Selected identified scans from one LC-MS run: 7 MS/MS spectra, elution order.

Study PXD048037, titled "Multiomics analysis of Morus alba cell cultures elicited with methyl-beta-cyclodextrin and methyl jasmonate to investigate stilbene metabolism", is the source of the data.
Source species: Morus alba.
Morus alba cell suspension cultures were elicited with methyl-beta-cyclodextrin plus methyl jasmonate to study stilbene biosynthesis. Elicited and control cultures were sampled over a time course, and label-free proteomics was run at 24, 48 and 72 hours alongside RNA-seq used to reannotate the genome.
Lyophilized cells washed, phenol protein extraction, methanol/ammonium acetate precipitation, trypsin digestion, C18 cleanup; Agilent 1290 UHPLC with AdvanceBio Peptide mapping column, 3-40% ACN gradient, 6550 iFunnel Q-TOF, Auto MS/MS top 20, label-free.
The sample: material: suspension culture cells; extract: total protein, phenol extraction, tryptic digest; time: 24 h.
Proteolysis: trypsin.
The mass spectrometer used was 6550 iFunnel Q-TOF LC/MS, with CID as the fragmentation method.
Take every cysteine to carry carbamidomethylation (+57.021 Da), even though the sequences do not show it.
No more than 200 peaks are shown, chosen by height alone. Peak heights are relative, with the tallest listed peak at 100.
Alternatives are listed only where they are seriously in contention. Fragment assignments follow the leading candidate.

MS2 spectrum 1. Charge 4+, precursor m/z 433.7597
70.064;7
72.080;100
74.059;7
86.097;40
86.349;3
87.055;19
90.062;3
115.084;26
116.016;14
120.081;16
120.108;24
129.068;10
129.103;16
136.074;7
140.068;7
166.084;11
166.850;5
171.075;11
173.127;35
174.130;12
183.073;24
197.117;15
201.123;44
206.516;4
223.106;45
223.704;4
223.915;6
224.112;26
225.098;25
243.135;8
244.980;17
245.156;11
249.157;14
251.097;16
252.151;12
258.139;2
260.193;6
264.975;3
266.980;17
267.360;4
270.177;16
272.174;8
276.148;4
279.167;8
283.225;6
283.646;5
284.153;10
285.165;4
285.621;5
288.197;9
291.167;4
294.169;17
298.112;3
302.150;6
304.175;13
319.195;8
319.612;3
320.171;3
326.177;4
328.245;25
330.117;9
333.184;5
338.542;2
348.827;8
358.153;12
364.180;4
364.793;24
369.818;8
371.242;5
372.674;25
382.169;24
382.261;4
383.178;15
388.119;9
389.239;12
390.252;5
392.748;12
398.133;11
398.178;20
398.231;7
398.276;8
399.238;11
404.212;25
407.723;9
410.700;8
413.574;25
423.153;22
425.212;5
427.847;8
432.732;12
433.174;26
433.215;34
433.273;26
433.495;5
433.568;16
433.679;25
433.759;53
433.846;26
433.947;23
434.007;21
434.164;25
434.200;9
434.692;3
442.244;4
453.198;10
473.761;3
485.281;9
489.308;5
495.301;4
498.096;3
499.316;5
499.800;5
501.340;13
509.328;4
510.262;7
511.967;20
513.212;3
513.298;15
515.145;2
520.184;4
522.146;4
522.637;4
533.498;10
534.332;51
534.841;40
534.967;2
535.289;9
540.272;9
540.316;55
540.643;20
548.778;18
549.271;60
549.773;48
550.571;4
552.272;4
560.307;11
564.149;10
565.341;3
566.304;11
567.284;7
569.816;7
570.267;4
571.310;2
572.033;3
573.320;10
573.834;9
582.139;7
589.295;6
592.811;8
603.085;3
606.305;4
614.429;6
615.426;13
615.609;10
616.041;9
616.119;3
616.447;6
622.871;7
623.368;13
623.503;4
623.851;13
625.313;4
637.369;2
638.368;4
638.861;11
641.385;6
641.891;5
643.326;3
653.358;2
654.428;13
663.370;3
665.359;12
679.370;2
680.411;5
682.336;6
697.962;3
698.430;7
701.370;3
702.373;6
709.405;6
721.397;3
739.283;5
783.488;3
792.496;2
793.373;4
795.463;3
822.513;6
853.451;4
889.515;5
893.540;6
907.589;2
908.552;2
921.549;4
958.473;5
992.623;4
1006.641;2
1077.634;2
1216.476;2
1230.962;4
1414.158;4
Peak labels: 74.059 [y1++ +K], 389.239 [y3 +LE], 783.488 [y7], 534.332 [y10++ +AGR], 641.385 [y12++ +DV], 540.316 [y15+++ +SHL], 201.123 [b2 +LS], 566.304 [b5 +HLD], 283.646 [b5++], 665.359 [b6 +V], 333.184 [b6++], 573.320 [b11++], 622.871 [b12++ +V], 129.103 [y1-H2O], 320.171 [b3-H2O], 173.127 [a2], 637.369 [a6], 433.759 [precursor++++], 285.165 [int AGR], 70.064 [immonium P], 72.080 [immonium V], 86.097 [immonium L/I], 174.130 [a2 isotope], 434.007 [precursor++++ isotope], 641.891 [y12++ isotope]
Candidate peptides: {"LSHLDVAGRPVVVLEK": "90%"}
Intensity explained: 23%
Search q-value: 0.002
Protein: Dolichyl-diphosphooligosaccharide--protein glycosyltransferase subunit 1 (L484_024822, W9QWG2)

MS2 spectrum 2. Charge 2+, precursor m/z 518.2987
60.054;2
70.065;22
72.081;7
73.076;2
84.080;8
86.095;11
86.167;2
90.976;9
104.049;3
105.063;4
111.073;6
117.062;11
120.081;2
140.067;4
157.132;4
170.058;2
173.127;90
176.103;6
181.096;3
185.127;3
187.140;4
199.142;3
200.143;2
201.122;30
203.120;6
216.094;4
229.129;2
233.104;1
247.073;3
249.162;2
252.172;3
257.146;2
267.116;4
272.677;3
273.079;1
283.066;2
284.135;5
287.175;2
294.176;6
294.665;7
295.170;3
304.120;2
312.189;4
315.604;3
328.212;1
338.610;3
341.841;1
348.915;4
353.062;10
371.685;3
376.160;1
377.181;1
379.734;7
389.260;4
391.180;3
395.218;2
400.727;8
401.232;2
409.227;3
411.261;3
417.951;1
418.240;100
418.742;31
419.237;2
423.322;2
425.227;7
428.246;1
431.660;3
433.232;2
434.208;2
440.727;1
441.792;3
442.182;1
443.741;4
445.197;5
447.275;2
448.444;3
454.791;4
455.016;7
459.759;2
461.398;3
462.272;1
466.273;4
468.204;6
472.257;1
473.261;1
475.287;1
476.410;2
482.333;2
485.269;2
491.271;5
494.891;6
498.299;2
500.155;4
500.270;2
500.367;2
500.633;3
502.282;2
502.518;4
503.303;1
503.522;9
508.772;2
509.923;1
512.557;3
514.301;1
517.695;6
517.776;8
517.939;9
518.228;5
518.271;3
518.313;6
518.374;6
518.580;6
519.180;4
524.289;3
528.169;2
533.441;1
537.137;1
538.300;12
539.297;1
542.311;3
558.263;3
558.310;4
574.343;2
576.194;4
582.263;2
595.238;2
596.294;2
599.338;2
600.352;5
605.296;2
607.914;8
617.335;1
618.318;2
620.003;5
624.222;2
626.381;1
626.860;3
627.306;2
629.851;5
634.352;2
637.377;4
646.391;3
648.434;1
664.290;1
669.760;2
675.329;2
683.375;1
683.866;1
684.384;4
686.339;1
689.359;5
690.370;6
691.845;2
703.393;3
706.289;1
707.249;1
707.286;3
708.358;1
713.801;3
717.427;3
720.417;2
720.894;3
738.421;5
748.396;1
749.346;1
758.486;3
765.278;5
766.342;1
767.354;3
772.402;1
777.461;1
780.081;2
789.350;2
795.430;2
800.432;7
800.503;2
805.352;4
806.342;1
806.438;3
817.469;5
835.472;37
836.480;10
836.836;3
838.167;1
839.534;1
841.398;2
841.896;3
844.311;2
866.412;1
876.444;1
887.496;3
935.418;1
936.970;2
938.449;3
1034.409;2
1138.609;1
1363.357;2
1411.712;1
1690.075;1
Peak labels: 294.176 [y2 +FK], 425.227 [y3 +M], 538.300 [y4 +I], 637.377 [y5 +V], 738.421 [y6 +T], 835.472 [y7 +P], 418.240 [y7++], 201.122 [b2 +SI], 498.299 [b5 +PTV], 720.417 [y6-H2O], 817.469 [y7-H2O], 409.227 [y7-H2O++], 466.273 [y8-NH3++], 173.127 [a2], 312.189 [int IPT], 411.261 [int IPTV], 70.065 [immonium P], 72.081 [immonium V], 84.080 [immonium K-NH3], 86.095 [immonium L/I], 120.081 [immonium F], 418.742 [y7++ isotope], 836.480 [y7 isotope]
Candidate peptides: {"SIPTVIMFK": "99%"}
Intensity explained: 43%
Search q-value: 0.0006
Protein: Thioredoxin M4 (L484_002920, W9QYV9)

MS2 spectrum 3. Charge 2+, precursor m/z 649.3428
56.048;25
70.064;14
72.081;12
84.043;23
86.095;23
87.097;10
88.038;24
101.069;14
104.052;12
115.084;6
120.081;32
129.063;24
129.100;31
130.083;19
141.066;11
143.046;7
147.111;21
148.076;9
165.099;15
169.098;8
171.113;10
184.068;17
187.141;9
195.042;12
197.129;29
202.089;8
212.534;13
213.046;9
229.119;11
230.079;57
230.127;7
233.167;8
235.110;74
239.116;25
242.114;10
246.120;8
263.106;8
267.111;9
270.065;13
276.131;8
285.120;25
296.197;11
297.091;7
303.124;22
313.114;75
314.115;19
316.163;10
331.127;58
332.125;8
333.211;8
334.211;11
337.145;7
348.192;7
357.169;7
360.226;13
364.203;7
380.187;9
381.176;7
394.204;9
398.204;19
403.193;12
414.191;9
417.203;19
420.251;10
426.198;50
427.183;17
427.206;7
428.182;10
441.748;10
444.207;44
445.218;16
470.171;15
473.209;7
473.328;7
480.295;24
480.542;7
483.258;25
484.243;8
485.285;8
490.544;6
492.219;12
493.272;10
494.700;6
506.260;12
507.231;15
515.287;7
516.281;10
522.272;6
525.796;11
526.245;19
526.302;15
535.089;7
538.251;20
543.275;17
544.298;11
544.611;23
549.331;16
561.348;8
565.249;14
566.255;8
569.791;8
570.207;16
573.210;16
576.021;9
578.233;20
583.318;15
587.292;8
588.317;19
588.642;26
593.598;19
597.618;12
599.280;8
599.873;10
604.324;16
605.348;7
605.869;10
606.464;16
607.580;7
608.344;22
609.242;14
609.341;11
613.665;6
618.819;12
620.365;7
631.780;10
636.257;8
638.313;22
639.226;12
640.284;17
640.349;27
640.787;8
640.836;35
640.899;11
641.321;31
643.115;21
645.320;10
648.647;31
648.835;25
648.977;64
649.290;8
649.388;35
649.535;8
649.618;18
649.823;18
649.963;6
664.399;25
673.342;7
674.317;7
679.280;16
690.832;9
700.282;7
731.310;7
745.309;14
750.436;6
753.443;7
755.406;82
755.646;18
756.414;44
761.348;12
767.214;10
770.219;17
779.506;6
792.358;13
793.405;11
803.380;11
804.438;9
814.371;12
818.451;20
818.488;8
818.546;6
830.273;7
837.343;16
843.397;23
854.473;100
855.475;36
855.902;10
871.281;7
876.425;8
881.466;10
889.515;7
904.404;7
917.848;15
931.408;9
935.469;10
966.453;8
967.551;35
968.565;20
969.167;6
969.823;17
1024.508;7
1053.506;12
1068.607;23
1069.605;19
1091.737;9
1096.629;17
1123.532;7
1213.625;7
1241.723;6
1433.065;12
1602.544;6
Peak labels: 147.111 [y1 +K], 333.211 [y3 +SV], 608.344 [y5 +QF], 755.406 [y6 +F], 854.473 [y7 +V], 967.551 [y8 +L], 1068.607 [y9 +T], 230.079 [b2 +DN], 331.127 [b3 +T], 444.207 [b4 +L], 543.275 [b5 +V], 129.100 [y1-H2O], 525.796 [y9-H2O++], 526.302 [y9-NH3++], 583.318 [y10-NH3++], 213.046 [b2-NH3], 313.114 [b3-H2O], 426.198 [b4-H2O], 427.183 [b4-NH3], 526.245 [b5-NH3], 88.038 [a1], 303.124 [a3], 640.349 [precursor-H2O++], 640.836 [precursor-NH3++], 360.226 [int LVF], 522.272 [int VFQF], 72.081 [immonium V], 84.043 [immonium Q-NH3], 86.095 [immonium L/I], 120.081 [immonium F], 314.115 [b3-H2O isotope], 756.414 [y6 isotope], 855.475 [y7 isotope], 1069.605 [y9 isotope]
Candidate peptides: {"DNTLVFQFSVK": "99%"}
Intensity explained: 33%
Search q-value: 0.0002
Protein: Calreticulin (L484_004111, W9RAX3)

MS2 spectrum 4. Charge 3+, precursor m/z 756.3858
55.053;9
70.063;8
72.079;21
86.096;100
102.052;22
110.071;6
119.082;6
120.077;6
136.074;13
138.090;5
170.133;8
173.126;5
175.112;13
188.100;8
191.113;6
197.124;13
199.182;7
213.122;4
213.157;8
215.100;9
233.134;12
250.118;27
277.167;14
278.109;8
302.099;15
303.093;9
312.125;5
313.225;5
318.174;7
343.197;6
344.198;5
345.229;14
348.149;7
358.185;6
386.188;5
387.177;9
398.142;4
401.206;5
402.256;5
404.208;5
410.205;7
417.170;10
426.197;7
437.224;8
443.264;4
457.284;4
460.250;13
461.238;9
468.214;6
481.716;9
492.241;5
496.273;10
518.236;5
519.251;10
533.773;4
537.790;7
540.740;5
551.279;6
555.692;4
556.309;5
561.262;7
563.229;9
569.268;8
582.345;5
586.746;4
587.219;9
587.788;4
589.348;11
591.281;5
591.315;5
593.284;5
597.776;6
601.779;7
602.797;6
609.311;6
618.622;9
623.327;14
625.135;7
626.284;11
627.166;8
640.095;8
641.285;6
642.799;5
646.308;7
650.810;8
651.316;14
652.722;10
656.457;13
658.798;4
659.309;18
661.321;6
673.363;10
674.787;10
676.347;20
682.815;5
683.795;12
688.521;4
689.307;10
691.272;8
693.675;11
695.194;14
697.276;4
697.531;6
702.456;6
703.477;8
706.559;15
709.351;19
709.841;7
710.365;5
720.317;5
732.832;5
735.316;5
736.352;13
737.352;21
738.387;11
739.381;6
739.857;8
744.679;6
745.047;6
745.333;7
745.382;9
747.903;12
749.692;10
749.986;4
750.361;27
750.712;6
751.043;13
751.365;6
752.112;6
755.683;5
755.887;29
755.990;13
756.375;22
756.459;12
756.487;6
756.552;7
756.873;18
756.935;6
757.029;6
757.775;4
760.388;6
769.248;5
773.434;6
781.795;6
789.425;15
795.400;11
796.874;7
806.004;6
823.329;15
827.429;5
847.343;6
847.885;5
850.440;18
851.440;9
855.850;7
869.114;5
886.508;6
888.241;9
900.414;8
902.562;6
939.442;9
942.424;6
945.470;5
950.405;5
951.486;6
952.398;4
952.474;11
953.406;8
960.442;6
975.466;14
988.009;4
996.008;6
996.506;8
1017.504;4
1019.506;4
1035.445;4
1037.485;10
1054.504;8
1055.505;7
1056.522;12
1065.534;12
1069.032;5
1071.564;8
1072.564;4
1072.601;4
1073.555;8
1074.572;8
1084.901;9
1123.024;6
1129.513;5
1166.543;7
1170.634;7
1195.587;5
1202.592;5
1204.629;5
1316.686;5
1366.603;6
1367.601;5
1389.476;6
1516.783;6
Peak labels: 345.229 [y3 +LGR], 460.250 [y4 +D], 623.327 [y5 +Y], 737.352 [y6 +N], 850.440 [y7 +L], 951.486 [y8 +T], 1065.534 [y9 +N], 437.224 [b3 +IWH], 609.311 [b5 +AT], 710.365 [b6 +T], 960.442 [b8 +YS], 1073.555 [b9 +L], 1202.592 [b10 +E], 709.351 [b12++ +NT], 975.466 [y17-H2O++], 591.315 [b5-H2O], 750.361 [precursor-H2O+++], 750.712 [precursor-NH3+++], 756.375 [precursor+++], 86.096 [immonium L/I], 110.071 [immonium H], 136.074 [immonium Y], 751.043 [precursor-NH3+++ isotope], 851.440 [y7 isotope]
Candidate peptides: {"IWHATTYSLENTLNYDLGR": "90%"}
Intensity explained: 21%
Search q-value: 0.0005
Protein: Beta'-coat protein (L484_019430, W9S4T4)

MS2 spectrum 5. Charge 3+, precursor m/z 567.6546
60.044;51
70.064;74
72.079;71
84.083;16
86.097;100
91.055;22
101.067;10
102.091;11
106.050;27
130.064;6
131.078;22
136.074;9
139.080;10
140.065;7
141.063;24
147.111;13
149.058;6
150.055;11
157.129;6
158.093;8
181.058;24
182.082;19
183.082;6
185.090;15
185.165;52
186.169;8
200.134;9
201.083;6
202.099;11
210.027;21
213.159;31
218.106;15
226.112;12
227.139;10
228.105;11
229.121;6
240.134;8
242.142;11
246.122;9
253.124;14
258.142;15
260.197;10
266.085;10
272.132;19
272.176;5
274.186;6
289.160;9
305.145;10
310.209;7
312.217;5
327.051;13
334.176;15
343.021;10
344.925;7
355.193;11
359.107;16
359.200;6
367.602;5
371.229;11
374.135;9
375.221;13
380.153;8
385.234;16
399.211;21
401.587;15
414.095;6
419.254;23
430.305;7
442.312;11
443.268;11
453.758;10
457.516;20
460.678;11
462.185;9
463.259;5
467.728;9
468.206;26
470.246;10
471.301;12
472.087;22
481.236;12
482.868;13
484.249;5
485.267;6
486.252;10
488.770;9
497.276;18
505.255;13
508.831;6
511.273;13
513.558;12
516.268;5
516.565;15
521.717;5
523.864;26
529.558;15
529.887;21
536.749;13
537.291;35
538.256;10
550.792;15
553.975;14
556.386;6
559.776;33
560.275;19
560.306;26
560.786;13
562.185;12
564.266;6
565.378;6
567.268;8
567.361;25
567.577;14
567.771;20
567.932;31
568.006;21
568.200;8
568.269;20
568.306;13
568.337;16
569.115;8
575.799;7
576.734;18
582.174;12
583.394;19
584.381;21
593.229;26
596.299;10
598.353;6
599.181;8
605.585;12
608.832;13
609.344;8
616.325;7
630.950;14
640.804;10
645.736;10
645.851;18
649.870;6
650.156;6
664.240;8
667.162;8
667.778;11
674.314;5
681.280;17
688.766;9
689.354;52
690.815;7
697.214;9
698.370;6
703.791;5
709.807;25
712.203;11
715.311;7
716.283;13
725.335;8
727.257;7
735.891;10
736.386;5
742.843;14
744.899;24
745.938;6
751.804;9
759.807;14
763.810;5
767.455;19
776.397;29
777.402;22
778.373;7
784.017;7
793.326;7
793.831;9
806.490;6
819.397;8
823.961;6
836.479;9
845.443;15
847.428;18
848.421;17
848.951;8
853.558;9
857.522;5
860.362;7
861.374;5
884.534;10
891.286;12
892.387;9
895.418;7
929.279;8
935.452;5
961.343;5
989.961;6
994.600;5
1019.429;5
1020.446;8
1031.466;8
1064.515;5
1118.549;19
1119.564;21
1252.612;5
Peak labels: 147.111 [y1 +K], 260.197 [y2 +L], 375.221 [y3 +D], 689.354 [y5 +WQ], 776.397 [y6 +S], 847.428 [y7 +A], 467.728 [y8++ +S], 1118.549 [y10 +PS], 559.776 [y10++], 616.325 [y11++ +L], 744.899 [y14++ +VTG], 213.159 [b2 +VL], 767.455 [b8], 485.267 [y4-H2O], 486.252 [y4-NH3], 735.891 [y14-H2O++], 565.378 [b6-H2O], 836.479 [b9-H2O], 185.165 [a2], 240.134 [int VTG-H2O], 258.142 [int VTG], 371.229 [int LVTG], 60.044 [immonium S], 70.064 [immonium P], 72.079 [immonium V], 86.097 [immonium L/I], 186.169 [a2 isotope], 560.275 [y10++ isotope], 736.386 [y14-H2O++ isotope], 777.402 [y6 isotope]
Candidate peptides: {"VLVTGLPSSASWQDLK": "90%"}
Intensity explained: 28%
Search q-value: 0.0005

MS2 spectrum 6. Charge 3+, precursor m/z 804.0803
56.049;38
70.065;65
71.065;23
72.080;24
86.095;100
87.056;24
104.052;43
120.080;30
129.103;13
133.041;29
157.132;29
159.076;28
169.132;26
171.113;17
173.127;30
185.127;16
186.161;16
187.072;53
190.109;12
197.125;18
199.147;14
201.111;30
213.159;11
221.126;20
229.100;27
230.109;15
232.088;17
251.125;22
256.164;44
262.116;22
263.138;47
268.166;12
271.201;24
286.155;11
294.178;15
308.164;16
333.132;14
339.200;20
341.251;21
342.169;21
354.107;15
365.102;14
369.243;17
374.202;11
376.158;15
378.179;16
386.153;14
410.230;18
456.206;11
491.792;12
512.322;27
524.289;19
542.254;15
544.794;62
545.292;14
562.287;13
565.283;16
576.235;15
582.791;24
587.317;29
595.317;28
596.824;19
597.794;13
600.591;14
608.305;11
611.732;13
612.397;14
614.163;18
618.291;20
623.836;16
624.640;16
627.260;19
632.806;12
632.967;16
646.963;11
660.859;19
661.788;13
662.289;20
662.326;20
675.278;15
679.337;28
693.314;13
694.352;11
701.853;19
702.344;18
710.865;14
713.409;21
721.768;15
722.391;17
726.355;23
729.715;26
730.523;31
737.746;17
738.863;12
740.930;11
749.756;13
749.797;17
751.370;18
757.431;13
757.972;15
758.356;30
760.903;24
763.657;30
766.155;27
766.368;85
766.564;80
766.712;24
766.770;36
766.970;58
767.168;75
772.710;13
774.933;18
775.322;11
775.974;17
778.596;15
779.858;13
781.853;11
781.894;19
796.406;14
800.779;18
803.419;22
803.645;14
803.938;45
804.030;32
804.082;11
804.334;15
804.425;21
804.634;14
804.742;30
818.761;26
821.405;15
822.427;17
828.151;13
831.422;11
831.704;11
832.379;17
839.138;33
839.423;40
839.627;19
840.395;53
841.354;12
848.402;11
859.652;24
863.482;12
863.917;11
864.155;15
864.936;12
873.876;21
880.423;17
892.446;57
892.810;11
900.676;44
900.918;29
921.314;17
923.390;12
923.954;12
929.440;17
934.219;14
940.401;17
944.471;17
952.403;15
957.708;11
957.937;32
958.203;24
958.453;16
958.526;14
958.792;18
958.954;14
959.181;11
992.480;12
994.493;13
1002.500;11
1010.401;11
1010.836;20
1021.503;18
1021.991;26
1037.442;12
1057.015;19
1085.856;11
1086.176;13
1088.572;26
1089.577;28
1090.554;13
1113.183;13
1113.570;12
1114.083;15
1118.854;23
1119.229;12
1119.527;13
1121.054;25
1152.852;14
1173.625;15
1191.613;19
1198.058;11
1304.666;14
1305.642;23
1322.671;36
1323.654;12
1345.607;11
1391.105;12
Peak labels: 294.178 [y2 +FK], 608.305 [y5 +NEA], 679.337 [y6 +A], 821.405 [y8 +AA], 892.446 [y9 +A], 1088.572 [y11 +PV], 544.794 [y11++], 738.863 [y15++], 929.440 [y18++ +DEH], 1021.503 [y20++ +LA], 1057.015 [y21++ +A], 1113.570 [y22++ +L], 185.127 [b2 +LA], 369.243 [b4 +LA], 1191.613 [b12], 1322.671 [b13 +M], 129.103 [y1-H2O], 694.352 [y14-H2O++], 1173.625 [b12-H2O], 587.317 [b12-H2O++], 1304.666 [b13-H2O], 157.132 [a2], 341.251 [a4], 804.082 [precursor+++], 256.164 [int ALA], 268.166 [int PVA], 339.200 [int PVAA], 70.065 [immonium P], 72.080 [immonium V], 86.095 [immonium L/I], 87.056 [immonium N], 104.052 [immonium M], 120.080 [immonium F], 545.292 [y11++ isotope], 1089.577 [y11 isotope]
Candidate peptides: {"LALALADEHAVSMPVAAAANEAFK": "90%"}
Intensity explained: 22%
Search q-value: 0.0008
Protein: Putative oxidoreductase (L484_027144, W9S144)

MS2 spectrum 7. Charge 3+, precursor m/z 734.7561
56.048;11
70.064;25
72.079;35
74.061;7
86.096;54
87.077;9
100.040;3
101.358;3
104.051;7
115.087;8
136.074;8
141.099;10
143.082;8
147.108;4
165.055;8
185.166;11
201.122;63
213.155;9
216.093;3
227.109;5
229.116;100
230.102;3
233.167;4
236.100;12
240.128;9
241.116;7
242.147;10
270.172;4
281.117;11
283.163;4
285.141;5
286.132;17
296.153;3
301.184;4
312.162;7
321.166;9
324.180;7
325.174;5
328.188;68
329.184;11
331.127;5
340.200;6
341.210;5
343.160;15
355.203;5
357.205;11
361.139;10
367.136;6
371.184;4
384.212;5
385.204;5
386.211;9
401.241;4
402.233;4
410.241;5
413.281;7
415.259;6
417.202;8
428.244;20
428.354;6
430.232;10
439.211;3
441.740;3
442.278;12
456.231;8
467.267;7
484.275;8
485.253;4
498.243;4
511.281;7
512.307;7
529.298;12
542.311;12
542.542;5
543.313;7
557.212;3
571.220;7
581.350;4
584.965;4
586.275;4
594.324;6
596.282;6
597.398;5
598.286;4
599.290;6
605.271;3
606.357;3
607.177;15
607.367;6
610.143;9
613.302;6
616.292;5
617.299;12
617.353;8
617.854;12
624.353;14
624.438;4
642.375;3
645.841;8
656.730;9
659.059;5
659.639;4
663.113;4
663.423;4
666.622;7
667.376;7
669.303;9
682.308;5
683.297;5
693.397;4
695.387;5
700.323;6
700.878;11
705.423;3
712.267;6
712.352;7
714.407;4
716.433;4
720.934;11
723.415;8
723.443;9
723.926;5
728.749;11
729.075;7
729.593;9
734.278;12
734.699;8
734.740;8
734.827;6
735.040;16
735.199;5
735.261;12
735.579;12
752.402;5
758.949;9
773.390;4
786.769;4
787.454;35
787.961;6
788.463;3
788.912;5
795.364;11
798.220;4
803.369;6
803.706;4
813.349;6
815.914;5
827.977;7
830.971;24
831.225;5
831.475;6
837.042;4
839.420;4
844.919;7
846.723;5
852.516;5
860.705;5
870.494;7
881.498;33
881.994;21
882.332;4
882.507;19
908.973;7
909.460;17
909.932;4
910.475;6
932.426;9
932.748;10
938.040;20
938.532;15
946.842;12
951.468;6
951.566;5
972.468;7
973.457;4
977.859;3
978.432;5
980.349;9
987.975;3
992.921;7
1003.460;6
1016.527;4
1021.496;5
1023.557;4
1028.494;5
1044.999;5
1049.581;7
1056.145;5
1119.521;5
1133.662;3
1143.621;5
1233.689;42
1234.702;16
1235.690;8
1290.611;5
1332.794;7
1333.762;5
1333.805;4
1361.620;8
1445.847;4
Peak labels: 74.061 [y1++ +K], 355.203 [y3 +HA], 598.286 [y5 +NE], 1023.557 [y9], 1233.689 [y11 +PL], 617.353 [y11++], 1445.847 [y13 +LV], 723.415 [y13++], 758.949 [y14++ +A], 787.454 [y15++ +G], 830.971 [y16++ +S], 881.498 [y17++ +T], 938.040 [y18++ +L], 229.116 [b2 +DL], 328.188 [b3 +V], 542.311 [b5 +LT], 870.494 [b9], 951.566 [b10-H2O], 201.122 [a2], 728.749 [precursor-H2O+++], 329.184 [int SGAL], 401.241 [int VLTS], 70.064 [immonium P], 72.079 [immonium V], 86.096 [immonium L/I], 543.313 [b5 isotope], 617.854 [y11++ isotope], 787.961 [y15++ isotope], 788.463 [y15++ 2nd isotope], 831.475 [y16++ isotope], 881.994 [y17++ isotope], 1234.702 [y11 isotope]
Candidate peptides: {"DLVLTSGALVPLLAQLNEHAK": "99%"}
Intensity explained: 37%
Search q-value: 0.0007